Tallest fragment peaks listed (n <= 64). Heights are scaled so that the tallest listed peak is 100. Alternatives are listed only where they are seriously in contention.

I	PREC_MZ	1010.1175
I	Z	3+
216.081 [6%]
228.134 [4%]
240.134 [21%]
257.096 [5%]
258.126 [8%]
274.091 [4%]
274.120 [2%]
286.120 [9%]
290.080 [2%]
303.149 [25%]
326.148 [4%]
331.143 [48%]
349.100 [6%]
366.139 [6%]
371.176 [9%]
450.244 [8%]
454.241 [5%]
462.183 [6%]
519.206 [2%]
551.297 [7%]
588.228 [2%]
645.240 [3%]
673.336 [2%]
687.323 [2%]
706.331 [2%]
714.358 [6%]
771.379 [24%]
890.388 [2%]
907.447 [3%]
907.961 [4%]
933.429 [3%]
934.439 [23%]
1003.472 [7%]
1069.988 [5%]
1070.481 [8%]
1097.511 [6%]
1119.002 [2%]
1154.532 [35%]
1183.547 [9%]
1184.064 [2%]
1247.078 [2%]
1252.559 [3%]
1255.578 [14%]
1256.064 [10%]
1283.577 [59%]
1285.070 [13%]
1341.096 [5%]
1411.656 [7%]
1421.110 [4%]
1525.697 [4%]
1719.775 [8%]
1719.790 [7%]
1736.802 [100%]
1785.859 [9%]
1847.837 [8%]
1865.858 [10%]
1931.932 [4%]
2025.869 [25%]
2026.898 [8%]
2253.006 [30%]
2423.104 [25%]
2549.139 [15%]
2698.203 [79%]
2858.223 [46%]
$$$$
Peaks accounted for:
228.13,int(LN)
274.12,int(LC[+57.0215])
290.08,int(C[+57.0215]E)
303.15,a2
326.15,int(PNN)
331.14,b2
349.10,int(C[+57.0215]MG)
450.24,y4
454.24,int(PNNK)
462.18,b3
519.21,b4
551.30,y5
588.23,b5-18
645.24,b6-18
706.33,y12^2
714.36,y6
771.38,y7
890.39,b8
933.43,y16^2
934.44,y8
1003.47,b9
1069.99,y18^2
1070.48,y18^2 M+1
1097.51,y9
1154.53,y10
1183.55,y20^2
1247.08,y22-17^2
1255.58,y22^2
1283.58,y11
1341.10,y24-17^2
1411.66,y12
1421.11,y25-17^2
1525.70,y13
1719.78,y15-17
1736.80,y15
1847.84,y16-18
1865.86,y16
2025.87,y17
2253.01,y19
2423.10,y21
2549.14,y23-18
2698.20,y24
2858.22,y25
Leading candidate: [+57.0215]-LC[+57.0215]MGSGLNLC[+57.0215]EPNNKEGYYGYTGAFR, 0.80; alternatively something else, 0.20

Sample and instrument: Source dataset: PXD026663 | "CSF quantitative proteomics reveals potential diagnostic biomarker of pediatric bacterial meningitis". The sample derives from Homo sapiens. Conditions of this sample: material: cerebrospinal fluid. Digestion protease: trypsin. Source instrument: Q Exactive. Processing: isotope clusters collapsed and converted to charge 1; other peaks left as measured.